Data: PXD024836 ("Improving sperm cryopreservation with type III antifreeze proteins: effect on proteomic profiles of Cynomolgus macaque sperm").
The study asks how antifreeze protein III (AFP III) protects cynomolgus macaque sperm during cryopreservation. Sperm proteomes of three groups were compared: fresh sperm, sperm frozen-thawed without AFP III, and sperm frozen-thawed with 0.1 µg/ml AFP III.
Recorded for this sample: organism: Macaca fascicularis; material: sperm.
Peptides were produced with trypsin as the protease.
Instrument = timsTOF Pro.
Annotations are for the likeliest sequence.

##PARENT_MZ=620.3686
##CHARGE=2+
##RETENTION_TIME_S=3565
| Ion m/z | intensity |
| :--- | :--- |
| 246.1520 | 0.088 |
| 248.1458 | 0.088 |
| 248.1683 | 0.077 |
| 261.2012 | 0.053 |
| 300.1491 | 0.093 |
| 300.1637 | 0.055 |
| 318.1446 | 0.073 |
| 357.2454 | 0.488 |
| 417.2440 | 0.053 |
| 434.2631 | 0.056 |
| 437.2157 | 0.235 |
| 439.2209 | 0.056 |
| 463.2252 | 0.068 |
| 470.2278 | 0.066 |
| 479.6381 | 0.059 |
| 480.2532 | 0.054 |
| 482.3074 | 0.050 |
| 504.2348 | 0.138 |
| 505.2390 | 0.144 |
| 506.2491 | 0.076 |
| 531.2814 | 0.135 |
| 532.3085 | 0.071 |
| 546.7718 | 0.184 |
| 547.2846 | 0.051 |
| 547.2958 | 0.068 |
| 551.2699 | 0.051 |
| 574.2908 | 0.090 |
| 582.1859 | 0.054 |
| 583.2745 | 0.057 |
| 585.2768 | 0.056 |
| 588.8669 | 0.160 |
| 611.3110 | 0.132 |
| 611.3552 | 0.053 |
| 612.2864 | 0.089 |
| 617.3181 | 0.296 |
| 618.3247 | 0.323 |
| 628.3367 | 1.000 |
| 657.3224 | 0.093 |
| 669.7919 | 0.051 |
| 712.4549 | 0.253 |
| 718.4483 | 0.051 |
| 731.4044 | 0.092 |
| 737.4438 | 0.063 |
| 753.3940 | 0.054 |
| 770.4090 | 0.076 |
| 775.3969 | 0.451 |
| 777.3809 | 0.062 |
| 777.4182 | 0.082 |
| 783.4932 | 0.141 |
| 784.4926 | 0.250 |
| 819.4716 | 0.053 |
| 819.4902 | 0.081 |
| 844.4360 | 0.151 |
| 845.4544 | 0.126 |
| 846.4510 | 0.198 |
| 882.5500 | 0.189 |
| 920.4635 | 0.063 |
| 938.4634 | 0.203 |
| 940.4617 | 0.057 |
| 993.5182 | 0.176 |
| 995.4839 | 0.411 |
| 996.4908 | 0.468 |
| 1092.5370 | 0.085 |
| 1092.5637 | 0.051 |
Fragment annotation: 357.2454 [y3], 712.4549 [y6], 783.4932 [y7], 882.5500 [y8], 657.3224 [b6], 770.4090 [b7], 819.4902 [b8-CH4SO], 611.3552 [prec-H2O^2]
Putative IDs:
* M(+15.99)PIVAELIPLK | 0.80